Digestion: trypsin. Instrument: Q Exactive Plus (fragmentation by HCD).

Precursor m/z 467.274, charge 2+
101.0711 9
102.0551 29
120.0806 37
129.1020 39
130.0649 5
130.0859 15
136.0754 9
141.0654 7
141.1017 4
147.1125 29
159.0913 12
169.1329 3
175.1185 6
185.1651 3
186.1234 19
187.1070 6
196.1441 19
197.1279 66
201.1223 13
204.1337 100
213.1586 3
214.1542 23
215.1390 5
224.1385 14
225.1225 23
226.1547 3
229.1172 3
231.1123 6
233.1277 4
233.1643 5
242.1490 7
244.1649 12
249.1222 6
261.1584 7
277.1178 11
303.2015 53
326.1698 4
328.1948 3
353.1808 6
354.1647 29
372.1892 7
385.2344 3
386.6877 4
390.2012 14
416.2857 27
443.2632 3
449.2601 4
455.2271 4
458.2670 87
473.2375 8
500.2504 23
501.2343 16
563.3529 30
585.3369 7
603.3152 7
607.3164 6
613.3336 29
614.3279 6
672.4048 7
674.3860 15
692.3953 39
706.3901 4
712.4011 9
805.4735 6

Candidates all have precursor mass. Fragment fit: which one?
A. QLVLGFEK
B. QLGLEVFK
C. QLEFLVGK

Pick C, QLEFLVGK. Matches (b and y ions) = 4 for A, 4 for B and 8 for C.

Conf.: firm, 99%
Annotation: y2 = 204.1337, precursor-H2O++ = 458.2670, y3 = 303.2015, y1-H2O = 129.1020, y6 = 692.3953, immonium F = 120.0806, y5 = 563.3529, b5-H2O = 613.3336, immonium E = 102.0551, b3-NH3 = 354.1647, y1 = 147.1125, y4 = 416.2857, b2-NH3 = 225.1225, b4-H2O = 500.2504, a2 = 214.1542, y2-H2O = 186.1234, b4-NH3 = 501.2343, y6-H2O = 674.3860, y1-NH3 = 130.0859, LEF internal = 390.2012, b2-H2O = 224.1385, EF internal = 277.1178, a1 = 101.0711, b6-H2O = 712.4011, FL internal = 261.1584, LEF-H2O internal = 372.1892, b2 = 242.1490, b3-H2O = 353.1808, y7 = 805.4735, y2-NH3 = 187.1070, EF-CO internal = 249.1222, FL-CO internal = 233.1643, LV-CO internal = 185.1651, LV internal = 213.1586